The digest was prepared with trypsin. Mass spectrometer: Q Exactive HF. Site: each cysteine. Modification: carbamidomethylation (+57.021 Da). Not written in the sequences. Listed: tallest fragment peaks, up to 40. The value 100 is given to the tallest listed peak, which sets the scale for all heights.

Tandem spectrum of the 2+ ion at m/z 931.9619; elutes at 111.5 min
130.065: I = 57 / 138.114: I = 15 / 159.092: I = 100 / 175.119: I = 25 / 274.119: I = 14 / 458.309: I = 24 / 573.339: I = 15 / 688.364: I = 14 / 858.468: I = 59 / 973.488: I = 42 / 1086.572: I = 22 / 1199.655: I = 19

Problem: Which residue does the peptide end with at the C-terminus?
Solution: Arginine, R.

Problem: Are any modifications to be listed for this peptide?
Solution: None.

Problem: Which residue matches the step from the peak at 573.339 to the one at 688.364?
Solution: They sit 115.025 apart, and that matches aspartate (D) (residue mass 115.027).

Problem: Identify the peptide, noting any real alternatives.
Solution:
1) WSSTSDLIDGIDDLAVR - 99%

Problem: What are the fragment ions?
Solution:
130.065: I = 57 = ? / 138.114: I = 15 = ? / 159.092: I = 100 = imm W / 175.119: I = 25 = y1 / 274.119: I = 14 = b2 / 458.309: I = 24 = y4 / 573.339: I = 15 = y5 / 688.364: I = 14 = y6 / 858.468: I = 59 = y8 / 973.488: I = 42 = y9 / 1086.572: I = 22 = y10 / 1199.655: I = 19 = y11

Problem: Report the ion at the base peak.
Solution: That's imm W at m/z 159.092, in other words the immonium ion of tryptophan.

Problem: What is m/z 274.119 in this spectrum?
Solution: That peak, m/z 274.119, is b2: the first 2 residues (WS), charge 1+.

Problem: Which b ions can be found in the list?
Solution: b2.

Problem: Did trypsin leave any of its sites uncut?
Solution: None.